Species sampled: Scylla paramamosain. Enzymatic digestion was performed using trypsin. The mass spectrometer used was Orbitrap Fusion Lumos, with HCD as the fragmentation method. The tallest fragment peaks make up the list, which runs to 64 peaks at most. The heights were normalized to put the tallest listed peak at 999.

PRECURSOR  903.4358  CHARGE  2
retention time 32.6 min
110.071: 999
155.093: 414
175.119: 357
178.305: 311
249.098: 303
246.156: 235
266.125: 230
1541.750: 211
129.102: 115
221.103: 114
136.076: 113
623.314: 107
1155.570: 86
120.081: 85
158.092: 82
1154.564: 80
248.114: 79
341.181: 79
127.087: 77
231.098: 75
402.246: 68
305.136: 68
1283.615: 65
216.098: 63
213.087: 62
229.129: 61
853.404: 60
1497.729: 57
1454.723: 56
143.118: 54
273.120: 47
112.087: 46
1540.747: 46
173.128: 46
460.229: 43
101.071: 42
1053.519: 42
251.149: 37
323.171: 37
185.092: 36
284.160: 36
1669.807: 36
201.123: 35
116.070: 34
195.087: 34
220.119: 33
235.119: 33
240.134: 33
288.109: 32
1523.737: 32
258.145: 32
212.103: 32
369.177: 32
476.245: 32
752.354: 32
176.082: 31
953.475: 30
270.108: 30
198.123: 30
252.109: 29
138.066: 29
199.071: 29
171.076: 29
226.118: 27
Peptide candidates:
1. HQSGIETTVTEFTEAR - 99%
PTMs: none; Calculated monoisotopic mass: 1804.8592 Da; Error: -1.2 ppm; Backbone bonds with an ion: 10 of 15; Source protein: Laminin subunit gamma-1 (O3P69_006102, A0AAW0U5X4); Organism: Scylla paramamosain; Measured neutral mass: 1804.857 Da
Peak annotations:
110.071: 999 <immonium H>
155.093: 414 <?>
175.119: 357 <y1>
178.305: 311 <?>
249.098: 303 <b2-NH3>
246.156: 235 <y2>
266.125: 230 <b2>
1541.750: 211 <?>
129.102: 115 <?>
221.103: 114 <?>
136.076: 113 <?>
623.314: 107 <y5>
1155.570: 86 <y10 M+1>
120.081: 85 <immonium F>
158.092: 82 <y1-NH3>
1154.564: 80 <y10>
248.114: 79 <b2-H2O>
341.181: 79 <?>
127.087: 77 <?>
231.098: 75 <ET internal>
402.246: 68 <?>
305.136: 68 <?>
1283.615: 65 <y11>
216.098: 63 <QS internal>
213.087: 62 <ET-H2O internal>
229.129: 61 <y2-NH3>
853.404: 60 <y7>
1497.729: 57 <?>
1454.723: 56 <?>
143.118: 54 <?>
273.120: 47 <QSG internal>
112.087: 46 <immonium R-NH3>
1540.747: 46 <y14>
173.128: 46 <TV-CO internal>
460.229: 43 <?>
101.071: 42 <immonium Q>
1053.519: 42 <y9>
251.149: 37 <?>
323.171: 37 <?>
185.092: 36 <?>
284.160: 36 <?>
1669.807: 36 <?>
201.123: 35 <TV internal>
116.070: 34 <?>
195.087: 34 <?>
220.119: 33 <?>
235.119: 33 <?>
240.134: 33 <SGI-H2O internal>
288.109: 32 <?>
1523.737: 32 <?>
258.145: 32 <SGI internal>
212.103: 32 <?>
369.177: 32 <?>
476.245: 32 <y4>
752.354: 32 <y6>
176.082: 31 <?>
953.475: 30 <b9>
270.108: 30 <?>
198.123: 30 <?>
252.109: 29 <?>
138.066: 29 <?>
199.071: 29 <?>
171.076: 29 <?>
226.118: 27 <?>